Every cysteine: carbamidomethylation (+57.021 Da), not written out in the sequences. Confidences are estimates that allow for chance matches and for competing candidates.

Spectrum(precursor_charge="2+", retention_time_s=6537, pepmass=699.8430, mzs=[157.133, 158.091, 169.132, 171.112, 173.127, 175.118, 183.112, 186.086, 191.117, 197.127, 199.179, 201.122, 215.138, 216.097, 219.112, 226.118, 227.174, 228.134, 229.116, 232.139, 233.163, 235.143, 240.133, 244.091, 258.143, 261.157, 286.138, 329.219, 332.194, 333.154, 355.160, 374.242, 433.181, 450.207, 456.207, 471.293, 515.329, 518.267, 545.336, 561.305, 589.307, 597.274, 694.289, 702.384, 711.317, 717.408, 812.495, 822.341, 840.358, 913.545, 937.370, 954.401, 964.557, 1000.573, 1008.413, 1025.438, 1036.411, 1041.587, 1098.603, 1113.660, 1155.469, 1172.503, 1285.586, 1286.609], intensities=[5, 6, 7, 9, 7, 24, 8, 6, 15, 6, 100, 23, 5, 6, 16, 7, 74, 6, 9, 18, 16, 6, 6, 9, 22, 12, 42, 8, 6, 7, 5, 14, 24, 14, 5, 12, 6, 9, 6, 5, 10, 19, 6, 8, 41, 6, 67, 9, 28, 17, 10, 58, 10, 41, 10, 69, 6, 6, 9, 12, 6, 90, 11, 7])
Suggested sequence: ILFAENNFW[Dioxidation]GR, low; ILFANENFW[Dioxidation]GR, very low
Two adjacent residues could be the other way round.
Observed mass: 1397.671 Da
Peak labels under the best match: 158.091 is y1-NH3, 175.118 is y1, 191.117 is FA-CO internal, 199.179 is a2, 216.097 is EN-CO internal, 219.112 is FA internal, 227.174 is b2, 232.139 is y2, 233.163 is LF-CO internal, 244.091 is EN internal, 261.157 is LF internal, 332.194 is LFA internal, 374.242 is b3, 433.181 is y3-NH3, 450.207 is y3, 597.274 is y4, 694.289 is y5-NH3, 711.317 is y5, 937.370 is y7-NH3, 954.401 is y7, 1008.413 is y8-NH3, 1025.438 is y8, 1155.469 is y9-NH3, 1172.503 is y9, 1285.586 is y10

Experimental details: Digestion enzyme: trypsin. The instrument used was Q Exactive.